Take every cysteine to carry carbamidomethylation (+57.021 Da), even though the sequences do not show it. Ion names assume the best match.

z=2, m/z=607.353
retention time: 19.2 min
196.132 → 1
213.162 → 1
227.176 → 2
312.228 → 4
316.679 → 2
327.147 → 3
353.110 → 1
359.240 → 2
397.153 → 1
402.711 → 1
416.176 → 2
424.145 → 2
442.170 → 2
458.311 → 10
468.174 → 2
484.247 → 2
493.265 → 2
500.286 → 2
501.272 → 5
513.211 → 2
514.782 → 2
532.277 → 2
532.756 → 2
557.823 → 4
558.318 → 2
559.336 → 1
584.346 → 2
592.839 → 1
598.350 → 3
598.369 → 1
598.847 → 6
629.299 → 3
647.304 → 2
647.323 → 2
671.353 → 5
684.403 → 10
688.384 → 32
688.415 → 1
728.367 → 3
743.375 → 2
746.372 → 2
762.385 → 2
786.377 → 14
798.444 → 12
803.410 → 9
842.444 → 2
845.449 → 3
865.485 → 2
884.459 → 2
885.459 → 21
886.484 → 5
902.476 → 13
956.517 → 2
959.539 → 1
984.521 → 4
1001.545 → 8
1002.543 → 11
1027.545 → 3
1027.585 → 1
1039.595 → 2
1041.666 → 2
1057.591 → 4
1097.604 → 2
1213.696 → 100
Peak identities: 688.384 is y7, 803.410 is y8, 902.476 is y9, 1001.545 is y10, 501.272 is y10++, 557.823 is y11++, 213.162 is b2, 312.228 is b3, 1039.595 is b11, 500.286 is y4-NH3, 671.353 is y7-NH3, 786.377 is y8-NH3, 884.459 is y9-H2O, 885.459 is y9-NH3, 984.521 is y10-NH3, 1097.604 is y11-NH3, 865.485 is b10-H2O, 598.350 is precursor-H2O++, 598.847 is precursor-NH3++, 1213.696 is precursor
Potential peptides: {"VLVVDGGGSVRR": 0.99}
Chemical formula: C51H92N18O16
Calculated monoisotopic mass: 1212.6939 Da
Intensity explained: 66%
Bonds covered: 6 of 11
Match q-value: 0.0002
Protein match: Regulator of ribonuclease activity A (rraA, P0A8R2)
Location: 60-71
Taxon: Escherichia coli
Stretches of unproven order: G6-R11
Likely co-fragmented peptide: GEAASNPEVIAR (2+), giving 359.240 is y3, 416.176 is b5, 458.311 is y4, 684.403 is y6, 798.444 is y7, 956.517 is y9, 1027.545 is y10

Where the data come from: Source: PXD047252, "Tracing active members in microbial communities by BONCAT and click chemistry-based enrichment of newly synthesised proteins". Species in the dataset: Saccharomyces cerevisiae and Escherichia coli str. K-12 substr. W3110. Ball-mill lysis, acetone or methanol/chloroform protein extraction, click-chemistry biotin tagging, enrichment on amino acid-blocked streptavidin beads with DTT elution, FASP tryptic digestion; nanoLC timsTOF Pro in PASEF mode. Sample conditions: extract: newly synthesised protein eluate (amino acid-blocked streptavidin beads). The protein sample was treated with trypsin for digestion. Instrument = Bruker Daltonics timsTOF series.